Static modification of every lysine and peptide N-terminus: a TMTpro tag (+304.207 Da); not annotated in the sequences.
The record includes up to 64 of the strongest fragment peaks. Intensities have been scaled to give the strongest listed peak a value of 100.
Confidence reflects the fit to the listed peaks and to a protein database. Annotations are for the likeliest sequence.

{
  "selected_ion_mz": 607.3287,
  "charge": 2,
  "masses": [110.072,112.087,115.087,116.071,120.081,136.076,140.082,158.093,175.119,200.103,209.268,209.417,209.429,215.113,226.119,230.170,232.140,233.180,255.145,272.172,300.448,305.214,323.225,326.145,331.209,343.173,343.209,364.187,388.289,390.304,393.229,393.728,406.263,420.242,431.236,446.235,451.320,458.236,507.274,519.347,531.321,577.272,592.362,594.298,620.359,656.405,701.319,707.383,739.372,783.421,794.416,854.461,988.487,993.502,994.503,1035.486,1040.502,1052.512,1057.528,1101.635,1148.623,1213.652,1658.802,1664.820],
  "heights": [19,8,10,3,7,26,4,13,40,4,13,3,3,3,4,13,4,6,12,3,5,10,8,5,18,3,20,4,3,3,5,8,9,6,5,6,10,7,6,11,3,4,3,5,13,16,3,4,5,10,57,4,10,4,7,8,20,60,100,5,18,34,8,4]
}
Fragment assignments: 175.119 y1 +R; 232.140 y2 +G; 431.236 y4 +AQ; 594.298 y5 +Y; 707.383 y6 +L; 794.416 y7 +S; 420.242 b1 +D; 507.274 b2 +S; 620.359 b3 +L; 783.421 b4 +Y; 854.461 b5 +A; 158.093 y1-NH3; 215.113 y2-NH3; 343.173 y3-NH3; 577.272 y5-NH3; 592.362 a3; 1213.652 parent; 364.187 internal-SLY; 112.087 immonium R-NH3; 136.076 immonium Y; 305.214 cleaved tag
Top candidate: DSLYAQGR (99%)
Elemental formula: C46[13C]7H85N13[15N]2O17
Theoretical neutral mass: 1212.6423 Da
Mass error: +0.4 ppm
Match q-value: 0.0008
Organism: Homo sapiens
Precursor neutral mass: 1212.643 Da
Residues the ladder does not order: none

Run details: The sample under study is from Homo sapiens. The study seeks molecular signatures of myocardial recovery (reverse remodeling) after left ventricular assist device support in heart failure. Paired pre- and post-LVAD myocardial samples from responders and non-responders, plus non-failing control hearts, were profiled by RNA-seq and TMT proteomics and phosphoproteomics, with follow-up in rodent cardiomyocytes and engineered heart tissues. The protein sample was treated with trypsin for digestion. Source instrument: Q Exactive HF-X. The software merged each recognised isotope cluster into one peak at charge 1.